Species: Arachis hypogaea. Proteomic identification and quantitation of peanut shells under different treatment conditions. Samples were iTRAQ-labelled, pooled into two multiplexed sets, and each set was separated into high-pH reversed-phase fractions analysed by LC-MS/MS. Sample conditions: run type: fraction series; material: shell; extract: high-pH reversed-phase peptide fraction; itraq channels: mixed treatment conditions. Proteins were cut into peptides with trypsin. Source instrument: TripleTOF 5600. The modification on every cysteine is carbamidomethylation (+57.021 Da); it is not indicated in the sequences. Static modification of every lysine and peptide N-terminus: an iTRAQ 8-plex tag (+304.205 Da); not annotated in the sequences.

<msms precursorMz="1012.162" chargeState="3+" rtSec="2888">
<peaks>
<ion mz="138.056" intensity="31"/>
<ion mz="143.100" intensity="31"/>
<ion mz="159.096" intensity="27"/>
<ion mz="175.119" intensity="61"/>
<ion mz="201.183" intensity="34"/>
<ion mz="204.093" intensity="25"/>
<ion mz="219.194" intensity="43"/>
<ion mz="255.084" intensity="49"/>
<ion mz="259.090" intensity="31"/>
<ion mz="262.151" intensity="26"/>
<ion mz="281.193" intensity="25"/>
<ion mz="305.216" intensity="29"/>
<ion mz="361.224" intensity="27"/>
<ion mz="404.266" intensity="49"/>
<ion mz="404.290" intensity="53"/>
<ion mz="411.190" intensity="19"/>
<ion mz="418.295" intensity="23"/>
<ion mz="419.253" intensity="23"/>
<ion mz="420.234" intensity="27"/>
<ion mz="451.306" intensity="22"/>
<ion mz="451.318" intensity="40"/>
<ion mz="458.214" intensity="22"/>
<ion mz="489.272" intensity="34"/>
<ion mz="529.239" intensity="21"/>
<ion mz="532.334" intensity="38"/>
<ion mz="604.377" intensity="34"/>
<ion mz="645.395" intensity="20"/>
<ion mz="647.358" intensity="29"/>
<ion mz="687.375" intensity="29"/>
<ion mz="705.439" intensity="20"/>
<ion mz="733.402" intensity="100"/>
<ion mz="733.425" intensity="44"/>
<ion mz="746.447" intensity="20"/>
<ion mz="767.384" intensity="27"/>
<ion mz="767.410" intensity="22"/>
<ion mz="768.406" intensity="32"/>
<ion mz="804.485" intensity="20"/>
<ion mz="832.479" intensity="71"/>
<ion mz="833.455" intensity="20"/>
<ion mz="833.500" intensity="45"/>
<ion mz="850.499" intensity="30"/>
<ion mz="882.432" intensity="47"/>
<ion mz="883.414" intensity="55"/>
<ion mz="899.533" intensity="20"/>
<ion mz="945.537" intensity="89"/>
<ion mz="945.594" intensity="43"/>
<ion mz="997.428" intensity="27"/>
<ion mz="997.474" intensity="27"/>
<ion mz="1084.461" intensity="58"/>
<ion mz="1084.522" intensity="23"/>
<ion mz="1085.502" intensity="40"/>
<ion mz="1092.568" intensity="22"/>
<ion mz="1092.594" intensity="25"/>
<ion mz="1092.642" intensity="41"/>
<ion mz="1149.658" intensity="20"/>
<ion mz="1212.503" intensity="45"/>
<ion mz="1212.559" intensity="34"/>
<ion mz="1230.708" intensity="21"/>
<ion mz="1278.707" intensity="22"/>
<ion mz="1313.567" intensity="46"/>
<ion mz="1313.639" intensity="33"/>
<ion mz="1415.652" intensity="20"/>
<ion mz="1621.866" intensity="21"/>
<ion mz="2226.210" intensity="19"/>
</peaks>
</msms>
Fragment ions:
  175.119 y1+
  262.151 y2+
  361.224 y3+
  489.272 y4+
  733.402 b4+
  767.384 y6+
  832.479 b5+
  945.537 b6+
  997.428 y8+
  1084.461 y9+
  1092.642 b7+
  1149.658 b8+
  1278.707 b9+
  1313.567 y12+
Possible sequences: {"VAEEVIFGEENVTTGASN[+0.9840]DFMQVSR": "85%"}
Modified residues: deamidation on N18
Elemental formula: C123[13C]7H204N33[15N]O47S
Matched intensity: 30%
Bond coverage: 14 of 24
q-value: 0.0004
Observed mass: 3033.464 Da
Order not shown by the fragments: V1-E4, E10-T13, T14-A16, N18-D19, F20-M21